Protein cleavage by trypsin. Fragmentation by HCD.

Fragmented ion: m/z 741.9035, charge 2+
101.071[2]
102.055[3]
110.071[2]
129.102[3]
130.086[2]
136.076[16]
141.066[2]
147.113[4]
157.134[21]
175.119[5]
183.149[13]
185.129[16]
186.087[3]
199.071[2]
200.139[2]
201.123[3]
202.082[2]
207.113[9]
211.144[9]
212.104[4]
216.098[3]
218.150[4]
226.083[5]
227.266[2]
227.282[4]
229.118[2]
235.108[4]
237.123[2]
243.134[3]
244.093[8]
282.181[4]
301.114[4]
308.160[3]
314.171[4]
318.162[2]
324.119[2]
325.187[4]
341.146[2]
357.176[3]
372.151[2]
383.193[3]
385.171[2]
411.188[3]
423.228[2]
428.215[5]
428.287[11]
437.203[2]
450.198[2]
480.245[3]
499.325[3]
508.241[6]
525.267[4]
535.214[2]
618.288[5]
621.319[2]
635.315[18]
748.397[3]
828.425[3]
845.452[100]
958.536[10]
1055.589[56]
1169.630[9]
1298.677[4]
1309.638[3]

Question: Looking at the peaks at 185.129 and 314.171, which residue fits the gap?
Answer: The match is glutamate (E): gap 129.042, residue mass 129.043.

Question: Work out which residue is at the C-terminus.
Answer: It is arginine (R).

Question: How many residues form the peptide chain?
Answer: 13 residues in total.

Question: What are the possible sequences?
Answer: ALENPLPLPAYER [99%]

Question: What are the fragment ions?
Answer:
y(7) 845.452
y(9) 1055.589
a(2) 157.134
y(5) 635.315
imm Y 136.076
b(2) 185.129
int. PL-CO 183.149
y(8) 958.536
y(10) 1169.630
int. AY-CO 207.113
int. PL 211.144
int. EN 244.093
b(5)-NH3 508.241
int. EN-H2O 226.083
y(5)-NH3 618.288
b(4) 428.215
y(1) 175.119
int. AY 235.108
y(11) 1298.677
b(3) 314.171
int. NPL 325.187
b(5) 525.267
int. NP 212.104
int. LPA 282.181
y(6) 748.397
b(4)-NH3 411.188
y(7)-NH3 828.425
imm E 102.055
int. LE 243.134
int. EN-CO 216.098
int. LEN 357.176
y(7)^2 423.228
b(6)-NH3 621.319
int. ENP 341.146
y(3)-NH3 450.198

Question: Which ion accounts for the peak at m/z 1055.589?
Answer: m/z 1055.589 corresponds to y(9), i.e. the last 9 residues (PLPLPAYER), charge 1+.

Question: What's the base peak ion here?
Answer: The signal at m/z 845.452 corresponds to y(7), namely the last 7 residues (PLPAYER), charge 1+.